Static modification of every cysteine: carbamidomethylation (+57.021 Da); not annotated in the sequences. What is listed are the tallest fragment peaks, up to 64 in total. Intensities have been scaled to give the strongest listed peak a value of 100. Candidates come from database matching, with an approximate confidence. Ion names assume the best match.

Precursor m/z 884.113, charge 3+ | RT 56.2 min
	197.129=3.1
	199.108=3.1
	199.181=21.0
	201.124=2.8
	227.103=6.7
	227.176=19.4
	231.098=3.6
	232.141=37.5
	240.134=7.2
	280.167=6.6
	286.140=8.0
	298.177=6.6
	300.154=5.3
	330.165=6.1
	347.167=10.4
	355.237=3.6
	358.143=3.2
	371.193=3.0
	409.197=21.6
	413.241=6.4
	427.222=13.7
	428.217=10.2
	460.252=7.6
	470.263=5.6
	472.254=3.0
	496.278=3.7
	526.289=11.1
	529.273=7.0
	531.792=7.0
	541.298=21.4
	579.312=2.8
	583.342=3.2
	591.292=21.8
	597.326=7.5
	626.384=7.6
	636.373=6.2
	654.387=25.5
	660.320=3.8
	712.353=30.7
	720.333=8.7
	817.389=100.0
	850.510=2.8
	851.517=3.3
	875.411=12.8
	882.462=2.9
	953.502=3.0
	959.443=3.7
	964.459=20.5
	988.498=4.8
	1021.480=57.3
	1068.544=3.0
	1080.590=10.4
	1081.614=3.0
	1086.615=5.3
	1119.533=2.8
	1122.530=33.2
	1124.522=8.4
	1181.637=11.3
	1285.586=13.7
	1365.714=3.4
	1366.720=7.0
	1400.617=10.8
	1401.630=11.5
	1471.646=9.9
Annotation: 232.141 y2 +GR, 347.167 y3 +D, 460.252 y4 +L, 591.292 y5 +M, 720.333 y6 +E, 817.389 y7 +P, 409.197 y7²⁺, 964.459 y8 +F, 1021.480 y9 +G, 1122.530 y10 +T, 1285.586 y11 +Y, 1400.617 y12 +D, 1471.646 y13 +A, 1119.533 y21²⁺, 227.176 b2 +LL, 413.241 b4 +AD, 541.298 b6 +AG, 654.387 b7 +L, 850.510 b9 +PV, 1080.590 b11 +TE, 1365.714 b14 +VAD, 636.373 b7-H2O, 199.181 a2, 626.384 a7, 197.129 internal PV, 199.108 internal PE-CO, 201.124 internal VT, 227.103 internal PE, 231.098 internal TE, 280.167 internal PVT-H2O, 286.140 internal VAD, 298.177 internal PVT, 300.154 internal LAD, 330.165 internal VTE, 358.143 internal PEM, 371.193 internal LADA, 427.222 internal PVTE, 526.289 internal PVTEV, 597.326 internal PVTEVA, 1401.630 y12+i
Top candidate: LLADAGLPVTEVADYTGFPEMLDGR 99%
Modified residues: none
Molecular formula: C118H184N28O39S
Calculated monoisotopic mass: 2649.2996 Da
Cleavages seen: 18 of 24
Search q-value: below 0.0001
Observed mass: 2649.317 Da
Residues whose order the peaks leave open: A3-D4, A5-G6, P8-V9, T10-E11, G24-R25

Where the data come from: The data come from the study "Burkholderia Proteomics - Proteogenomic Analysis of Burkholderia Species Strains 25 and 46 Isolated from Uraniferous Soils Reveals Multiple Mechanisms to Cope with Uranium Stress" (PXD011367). Sample origin: Burkholderia sp. H5.7(2011). Experimental condition: strain: SRS-46; genome: SAMN08567954; material: cells; treatment: untreated (no uranium); dose: 0 µM uranium; time: 1 day; medium: 4 M medium with 0.04% yeast extract. The protease here was trypsin. Instrument | Q Exactive.